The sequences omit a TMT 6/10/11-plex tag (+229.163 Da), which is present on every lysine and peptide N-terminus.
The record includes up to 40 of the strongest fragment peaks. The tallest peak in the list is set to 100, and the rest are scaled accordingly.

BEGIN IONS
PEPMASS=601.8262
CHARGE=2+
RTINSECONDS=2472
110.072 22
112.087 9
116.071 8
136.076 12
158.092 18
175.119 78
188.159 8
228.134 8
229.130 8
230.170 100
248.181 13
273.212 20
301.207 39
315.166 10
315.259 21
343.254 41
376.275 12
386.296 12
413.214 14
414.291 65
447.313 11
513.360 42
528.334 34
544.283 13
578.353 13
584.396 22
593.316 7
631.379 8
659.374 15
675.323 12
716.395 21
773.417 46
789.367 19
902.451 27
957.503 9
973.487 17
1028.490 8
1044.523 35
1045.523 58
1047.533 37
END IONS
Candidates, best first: {"ALNMGGPSAR": "confident"}
Modified residues: only the fixed ones | Calculated monoisotopic mass: 1201.6440 Da | Cleavages seen: 8 of 9 | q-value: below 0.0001 | Taxon: Equus caballus | Order not shown by the fragments: P7-S8
Annotated peaks:
- immonium R-NH3, 112.087
- y1-NH3, 158.092
- y1, 175.119
- int LN, 228.134
- y2-NH3, 229.130
- tag ion, 230.170
- a1, 273.212
- b1, 301.207
- a2, 386.296
- y4-NH3, 413.214
- b2, 414.291
- b3, 528.334
- y6, 544.283
- precursor-NH3 2+, 593.316
- a4, 631.379
- b4, 659.374
- y7, 675.323
- b5, 716.395
- b6, 773.417
- y8, 789.367
- y9, 902.451
- b8, 957.503

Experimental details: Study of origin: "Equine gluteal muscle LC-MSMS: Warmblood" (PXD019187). Sample organism: Equus caballus. Sample conditions: strain: Warmblood; material: gluteus medius muscle; mixed groups: myofibrillar myopathy and control horses in one TMT10 set; extract: RIPA buffer protein extract, tryptic peptides. The digestion used trypsin. The instrument in this experiment was Q Exactive HF.